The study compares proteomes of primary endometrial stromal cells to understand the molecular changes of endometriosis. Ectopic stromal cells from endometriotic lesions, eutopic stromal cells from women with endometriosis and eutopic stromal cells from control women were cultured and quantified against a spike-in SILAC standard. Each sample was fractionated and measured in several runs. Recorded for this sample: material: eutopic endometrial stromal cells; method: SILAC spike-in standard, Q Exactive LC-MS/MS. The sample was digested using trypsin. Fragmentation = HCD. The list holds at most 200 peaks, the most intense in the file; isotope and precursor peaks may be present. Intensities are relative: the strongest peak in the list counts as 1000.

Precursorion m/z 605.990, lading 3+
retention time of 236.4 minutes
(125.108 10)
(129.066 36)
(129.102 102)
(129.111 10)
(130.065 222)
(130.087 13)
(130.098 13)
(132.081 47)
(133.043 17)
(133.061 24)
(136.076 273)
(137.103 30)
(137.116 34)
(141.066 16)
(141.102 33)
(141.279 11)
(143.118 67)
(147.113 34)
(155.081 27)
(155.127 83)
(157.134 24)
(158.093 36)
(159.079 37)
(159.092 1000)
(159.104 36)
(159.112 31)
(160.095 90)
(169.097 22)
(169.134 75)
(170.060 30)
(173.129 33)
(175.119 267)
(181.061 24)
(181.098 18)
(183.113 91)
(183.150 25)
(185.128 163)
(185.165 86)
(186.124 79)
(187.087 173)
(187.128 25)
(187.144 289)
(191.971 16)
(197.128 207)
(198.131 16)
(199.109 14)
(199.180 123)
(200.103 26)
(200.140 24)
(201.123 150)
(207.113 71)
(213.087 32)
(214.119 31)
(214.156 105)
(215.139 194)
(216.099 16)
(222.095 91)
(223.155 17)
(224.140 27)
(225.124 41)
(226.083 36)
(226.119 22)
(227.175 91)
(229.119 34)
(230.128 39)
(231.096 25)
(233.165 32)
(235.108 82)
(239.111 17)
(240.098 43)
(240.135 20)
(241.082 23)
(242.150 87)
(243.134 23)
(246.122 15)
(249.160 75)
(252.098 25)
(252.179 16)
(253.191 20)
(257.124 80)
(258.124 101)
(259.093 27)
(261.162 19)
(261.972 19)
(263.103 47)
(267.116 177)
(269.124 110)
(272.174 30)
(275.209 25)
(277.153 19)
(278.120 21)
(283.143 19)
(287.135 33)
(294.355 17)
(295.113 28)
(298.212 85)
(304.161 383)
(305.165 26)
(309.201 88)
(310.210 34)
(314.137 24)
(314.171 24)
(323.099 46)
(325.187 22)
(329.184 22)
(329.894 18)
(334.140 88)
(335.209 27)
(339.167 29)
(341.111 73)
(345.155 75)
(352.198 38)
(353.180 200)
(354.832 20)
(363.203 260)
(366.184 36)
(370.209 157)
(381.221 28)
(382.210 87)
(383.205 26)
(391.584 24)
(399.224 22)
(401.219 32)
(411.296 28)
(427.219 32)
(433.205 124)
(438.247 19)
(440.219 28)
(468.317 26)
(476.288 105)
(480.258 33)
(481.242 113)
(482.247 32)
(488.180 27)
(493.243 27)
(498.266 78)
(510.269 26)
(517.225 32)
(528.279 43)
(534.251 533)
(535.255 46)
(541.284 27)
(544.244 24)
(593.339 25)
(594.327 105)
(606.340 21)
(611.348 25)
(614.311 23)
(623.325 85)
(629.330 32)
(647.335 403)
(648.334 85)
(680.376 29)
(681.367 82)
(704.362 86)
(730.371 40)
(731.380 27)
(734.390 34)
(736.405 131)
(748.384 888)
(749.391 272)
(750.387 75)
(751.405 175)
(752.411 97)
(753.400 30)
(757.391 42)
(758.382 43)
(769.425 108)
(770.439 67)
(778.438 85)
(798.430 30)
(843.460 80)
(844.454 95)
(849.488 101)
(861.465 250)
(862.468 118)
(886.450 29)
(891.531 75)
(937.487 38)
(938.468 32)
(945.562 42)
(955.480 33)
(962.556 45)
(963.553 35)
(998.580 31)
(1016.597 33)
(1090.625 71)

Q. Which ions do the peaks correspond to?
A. 158.093 is y1-NH3, 159.092 is imm W, 160.095 is imm W M+1, 173.129 is internal LS-CO, 175.119 is y1, 183.113 is internal LS-H2O, 187.144 is internal LT-CO, 197.128 is internal LT-H2O, 198.131 is internal LT-H2O M+1, 201.123 is internal LS, 213.087 is internal TE-H2O, 214.156 is a2, 215.139 is internal LT, 224.140 is b2-H2O, 225.124 is b2-NH3, 230.128 is internal AW-CO, 231.096 is internal TE, 241.082 is internal EE-H2O, 242.150 is b2, 257.124 is internal QQ, 258.124 is internal AW, 259.093 is internal EE, 287.135 is y2-NH3, 304.161 is y2, 305.165 is y2 M+1, 329.184 is internal QLS, 345.155 is internal SAW, 352.198 is b3-H2O, 353.180 is b3-NH3, 366.184 is y6-NH3++, 370.209 is b3, 383.205 is internal WLT-H2O, 401.219 is internal WLT, 433.205 is y3, 480.258 is b4-H2O, 481.242 is b4-NH3, 482.247 is b4-NH3 M+1, 498.266 is b4, 517.225 is y4-NH3, 534.251 is y4, 535.255 is y4 M+1, 593.339 is b5-H2O, 594.327 is b5-NH3, 611.348 is b5, 629.330 is y5-H2O, 647.335 is y5, 648.334 is y5 M+1, 680.376 is b6-H2O, 730.371 is y6-H2O, 731.380 is y6-H2O M+1, 748.384 is y6, 749.391 is y6 M+1, 750.387 is y6 M+2, 751.405 is b7-H2O, 752.411 is b7-H2O M+1, 769.425 is b7, 843.460 is y7-H2O, 844.454 is y14++, 861.465 is y7, 862.468 is y7 M+1, 937.487 is b8-H2O, 938.468 is b8-NH3

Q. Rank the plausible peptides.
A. QLQQLSAWLTLTEER
Confidence: confident

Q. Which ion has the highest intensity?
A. The peak at m/z 159.092 comes from imm W, that is, the immonium ion of tryptophan.

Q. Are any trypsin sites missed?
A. No missed sites.